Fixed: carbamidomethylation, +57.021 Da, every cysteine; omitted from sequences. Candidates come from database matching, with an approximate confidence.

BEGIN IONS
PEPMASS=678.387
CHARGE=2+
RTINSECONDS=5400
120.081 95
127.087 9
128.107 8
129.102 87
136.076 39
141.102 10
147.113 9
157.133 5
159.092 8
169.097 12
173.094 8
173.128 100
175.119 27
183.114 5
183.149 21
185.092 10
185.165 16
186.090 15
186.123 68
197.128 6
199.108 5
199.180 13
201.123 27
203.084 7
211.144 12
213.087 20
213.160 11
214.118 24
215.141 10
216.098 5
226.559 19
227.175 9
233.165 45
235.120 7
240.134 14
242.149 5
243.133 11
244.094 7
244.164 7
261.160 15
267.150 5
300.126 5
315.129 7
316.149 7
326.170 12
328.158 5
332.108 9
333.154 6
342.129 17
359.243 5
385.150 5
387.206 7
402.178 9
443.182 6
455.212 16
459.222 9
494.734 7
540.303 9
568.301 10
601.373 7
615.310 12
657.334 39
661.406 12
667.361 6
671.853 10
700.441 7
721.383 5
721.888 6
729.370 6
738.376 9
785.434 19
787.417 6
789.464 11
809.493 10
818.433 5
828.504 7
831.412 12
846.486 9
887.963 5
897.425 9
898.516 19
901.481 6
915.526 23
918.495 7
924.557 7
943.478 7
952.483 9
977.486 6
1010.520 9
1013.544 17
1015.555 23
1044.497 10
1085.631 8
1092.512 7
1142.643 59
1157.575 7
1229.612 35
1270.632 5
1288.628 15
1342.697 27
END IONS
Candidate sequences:
* NVGGLSQVLEALR, 0.99
Backbone bonds with an ion: 9 of 12; Protein's organism: Fervidobacterium pennivorans; Neutral mass: 1354.759 Da; Order not fixed by the main ion series: N1-V2, L9-E10, A11-L12
Annotation: 175.12 -> y1+, 359.24 -> y3+, 601.37 -> y5+, 700.44 -> y6+, 828.50 -> y7+, 915.53 -> y8+, 1085.63 -> y10+, 1142.64 -> y11+, 214.12 -> b2+, 328.16 -> b4+, 898.52 -> y8-NH3+, 738.38 -> b8-NH3+, 186.12 -> a2+

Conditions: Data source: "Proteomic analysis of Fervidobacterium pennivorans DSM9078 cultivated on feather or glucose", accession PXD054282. The sample was sourced from Fervidobacterium pennivorans DSM 9078. The peptides result from digestion with trypsin. Data acquired on Orbitrap Exploris 480.